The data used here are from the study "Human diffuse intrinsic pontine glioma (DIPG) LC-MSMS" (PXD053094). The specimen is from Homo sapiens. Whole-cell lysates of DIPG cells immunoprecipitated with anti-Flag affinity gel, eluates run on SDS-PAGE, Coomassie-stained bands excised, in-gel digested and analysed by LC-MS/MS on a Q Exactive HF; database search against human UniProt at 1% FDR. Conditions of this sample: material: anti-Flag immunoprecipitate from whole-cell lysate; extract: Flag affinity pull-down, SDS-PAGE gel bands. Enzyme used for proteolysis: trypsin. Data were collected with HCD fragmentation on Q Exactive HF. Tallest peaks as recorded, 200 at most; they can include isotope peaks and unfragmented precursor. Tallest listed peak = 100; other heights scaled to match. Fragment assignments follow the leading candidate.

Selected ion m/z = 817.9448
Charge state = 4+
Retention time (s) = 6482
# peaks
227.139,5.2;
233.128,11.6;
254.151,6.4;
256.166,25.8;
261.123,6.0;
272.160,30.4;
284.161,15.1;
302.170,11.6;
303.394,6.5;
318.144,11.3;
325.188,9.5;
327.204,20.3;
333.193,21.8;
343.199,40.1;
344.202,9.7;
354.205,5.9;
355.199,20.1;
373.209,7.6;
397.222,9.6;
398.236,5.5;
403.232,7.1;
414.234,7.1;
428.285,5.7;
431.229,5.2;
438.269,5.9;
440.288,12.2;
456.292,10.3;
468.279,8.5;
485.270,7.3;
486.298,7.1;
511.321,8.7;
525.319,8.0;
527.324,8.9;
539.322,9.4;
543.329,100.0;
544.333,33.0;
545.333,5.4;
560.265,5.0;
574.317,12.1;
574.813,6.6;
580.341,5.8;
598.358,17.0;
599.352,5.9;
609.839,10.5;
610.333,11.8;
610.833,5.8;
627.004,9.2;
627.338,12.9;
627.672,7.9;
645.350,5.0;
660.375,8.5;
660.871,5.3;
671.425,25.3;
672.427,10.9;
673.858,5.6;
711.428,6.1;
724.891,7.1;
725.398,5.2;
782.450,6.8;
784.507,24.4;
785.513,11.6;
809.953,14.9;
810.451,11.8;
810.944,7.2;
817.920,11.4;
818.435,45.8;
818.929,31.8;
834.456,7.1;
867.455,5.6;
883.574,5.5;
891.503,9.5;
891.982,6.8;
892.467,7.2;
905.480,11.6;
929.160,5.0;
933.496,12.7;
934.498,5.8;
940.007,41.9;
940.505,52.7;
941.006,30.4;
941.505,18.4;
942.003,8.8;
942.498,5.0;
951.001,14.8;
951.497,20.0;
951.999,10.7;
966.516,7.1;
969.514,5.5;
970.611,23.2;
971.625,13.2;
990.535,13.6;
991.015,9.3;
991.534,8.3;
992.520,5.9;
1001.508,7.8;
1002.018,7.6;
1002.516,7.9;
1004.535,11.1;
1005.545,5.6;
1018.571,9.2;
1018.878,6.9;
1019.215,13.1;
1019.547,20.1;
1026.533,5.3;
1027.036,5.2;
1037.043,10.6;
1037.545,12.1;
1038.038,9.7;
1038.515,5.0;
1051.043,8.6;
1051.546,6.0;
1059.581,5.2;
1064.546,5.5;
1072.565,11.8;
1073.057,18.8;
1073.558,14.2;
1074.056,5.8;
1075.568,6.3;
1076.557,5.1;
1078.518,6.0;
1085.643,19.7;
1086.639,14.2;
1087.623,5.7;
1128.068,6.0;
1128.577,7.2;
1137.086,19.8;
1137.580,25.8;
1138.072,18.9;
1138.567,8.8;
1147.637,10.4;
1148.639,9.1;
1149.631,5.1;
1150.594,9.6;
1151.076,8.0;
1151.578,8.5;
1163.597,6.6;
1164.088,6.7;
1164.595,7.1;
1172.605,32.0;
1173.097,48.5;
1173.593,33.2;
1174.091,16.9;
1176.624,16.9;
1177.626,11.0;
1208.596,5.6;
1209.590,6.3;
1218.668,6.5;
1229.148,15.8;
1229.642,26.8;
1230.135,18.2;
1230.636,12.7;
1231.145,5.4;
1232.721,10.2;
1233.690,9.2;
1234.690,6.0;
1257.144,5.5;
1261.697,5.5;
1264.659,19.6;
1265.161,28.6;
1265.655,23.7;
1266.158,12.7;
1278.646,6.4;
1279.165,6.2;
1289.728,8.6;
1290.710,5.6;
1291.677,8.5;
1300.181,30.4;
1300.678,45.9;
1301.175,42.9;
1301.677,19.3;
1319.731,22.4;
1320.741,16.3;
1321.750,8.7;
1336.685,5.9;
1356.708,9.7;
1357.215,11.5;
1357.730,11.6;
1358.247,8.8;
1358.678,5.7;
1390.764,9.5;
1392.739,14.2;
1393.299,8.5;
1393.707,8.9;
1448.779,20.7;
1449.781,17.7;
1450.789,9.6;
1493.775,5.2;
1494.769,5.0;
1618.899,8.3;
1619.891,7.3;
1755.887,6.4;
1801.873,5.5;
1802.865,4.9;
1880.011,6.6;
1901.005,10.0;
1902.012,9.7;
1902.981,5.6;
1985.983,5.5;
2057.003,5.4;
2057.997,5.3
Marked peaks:
internal PY-CO: 233.13
internal ISA-H2O: 254.15
internal ALA: 256.17
internal PY: 261.12
internal ISA: 272.16
b3-H2O: 284.16
b3: 302.17
internal PYG: 318.14
internal AIAA: 327.20
y2: 333.19
internal SALA: 343.20
internal SALA isotope: 344.20
b4-H2O: 355.20
b4: 373.21
internal PLW: 397.22
internal SVLK: 428.29
internal PYGI: 431.23
b5-H2O: 468.28
b5: 486.30
y4-H2O: 525.32
b6-H2O: 539.32
y4: 543.33
y4 isotope: 544.33
y4 2nd isotope: 545.33
y16+++: 627.00
y16+++ isotope: 627.34
y16+++ 2nd isotope: 627.67
y11++: 660.38
y11++ isotope: 660.87
y5: 671.43
y5 isotope: 672.43
y12++: 724.89
y12++ isotope: 725.40
y6: 784.51
y6 isotope: 785.51
y14++: 809.95
y14++ isotope: 810.45
y7: 883.57
y16++: 940.01
y16++ isotope: 940.51
y16++ 2nd isotope: 941.01
y16++ 3rd isotope: 941.51
y8: 970.61
y17++: 990.54
y29+++: 1018.88
y29+++ isotope: 1019.22
y29+++ 2nd isotope: 1019.55
y9: 1085.64
y9 isotope: 1086.64
y20-H2O++: 1128.07
y20-H2O++ isotope: 1128.58
y20++: 1137.09
y20++ isotope: 1137.58
y20++ 2nd isotope: 1138.07
y20++ 3rd isotope: 1138.57
b12: 1147.64
b12 isotope: 1148.64
y21-H2O++: 1163.60
y21++: 1172.61
y21++ isotope: 1173.10
y21++ 2nd isotope: 1173.59
y21++ 3rd isotope: 1174.09
b13: 1218.67
y22++: 1229.15
y22++ isotope: 1229.64
y22++ 2nd isotope: 1230.14
y22++ 3rd isotope: 1230.64
y10: 1232.72
y23++: 1264.66
y23++ isotope: 1265.16
y23++ 2nd isotope: 1265.66
y23++ 3rd isotope: 1266.16
b14: 1289.73
y24-NH3++: 1291.68
y24++: 1300.18
y24++ isotope: 1300.68
y24++ 2nd isotope: 1301.18
y24++ 3rd isotope: 1301.68
y11: 1319.73
y11 isotope: 1320.74
y11 2nd isotope: 1321.75
y25++: 1356.71
y25++ isotope: 1357.22
b15: 1390.76
y12: 1448.78
y12 isotope: 1449.78
y12 2nd isotope: 1450.79
y14: 1618.90
y14 isotope: 1619.89
Shortlist:
  TISALAIAALAEAATPYGIESFDSVLKPLWK, carrying a sodium ion in place of a proton (+21.982 Da) at an undetermined site (prob. 90%)
Protein match: Splicing factor 3B subunit 1 (SF3B1, O75533); Residues: 703-733; Protein's organism: Homo sapiens